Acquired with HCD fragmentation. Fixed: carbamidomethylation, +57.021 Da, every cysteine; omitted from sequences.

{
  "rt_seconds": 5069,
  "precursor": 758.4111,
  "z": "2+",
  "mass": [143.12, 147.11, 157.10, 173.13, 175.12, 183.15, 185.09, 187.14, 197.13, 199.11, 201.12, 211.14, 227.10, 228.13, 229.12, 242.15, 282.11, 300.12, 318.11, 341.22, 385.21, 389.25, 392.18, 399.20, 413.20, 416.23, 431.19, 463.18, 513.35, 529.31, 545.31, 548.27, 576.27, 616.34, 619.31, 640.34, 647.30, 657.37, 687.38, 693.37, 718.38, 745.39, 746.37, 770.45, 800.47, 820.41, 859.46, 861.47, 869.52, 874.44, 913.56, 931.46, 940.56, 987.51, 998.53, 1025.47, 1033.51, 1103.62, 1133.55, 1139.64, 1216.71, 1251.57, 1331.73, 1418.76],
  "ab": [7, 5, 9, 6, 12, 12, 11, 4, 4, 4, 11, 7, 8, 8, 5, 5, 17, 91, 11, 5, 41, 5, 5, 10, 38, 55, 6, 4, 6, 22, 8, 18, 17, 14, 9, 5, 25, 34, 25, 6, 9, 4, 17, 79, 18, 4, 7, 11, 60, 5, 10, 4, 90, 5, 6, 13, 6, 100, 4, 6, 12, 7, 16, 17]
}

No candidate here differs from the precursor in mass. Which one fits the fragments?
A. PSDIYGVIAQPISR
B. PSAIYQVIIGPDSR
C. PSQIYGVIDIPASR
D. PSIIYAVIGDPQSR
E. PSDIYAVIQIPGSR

Answer: E
How many b and y ions match? 10 for A, 5 for B, 5 for C, 4 for D and 19 for E.

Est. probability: 99%
Interpreted peaks: 157.10 a2; 175.12 y1; 183.15 int(IP-CO); 185.09 b2; 201.12 int(DI-CO); 211.14 int(IP); 229.12 int(DI); 242.15 int(IQ); 282.11 b3-H2O; 300.12 b3; 341.22 int(VIQ); 385.21 a4; 392.18 int(DIY); 399.20 y4-NH3; 413.20 b4; 416.23 y4; 529.31 y5; 548.27 a5; 576.27 b5; 619.31 a6; 640.34 y6-NH3; 647.30 b6; 657.37 y6; 718.38 a7; 746.37 b7; 770.45 y7; 859.46 b8; 869.52 y8; 940.56 y9; 987.51 b9; 1103.62 y10; 1216.71 y11; 1331.73 y12; 1418.76 y13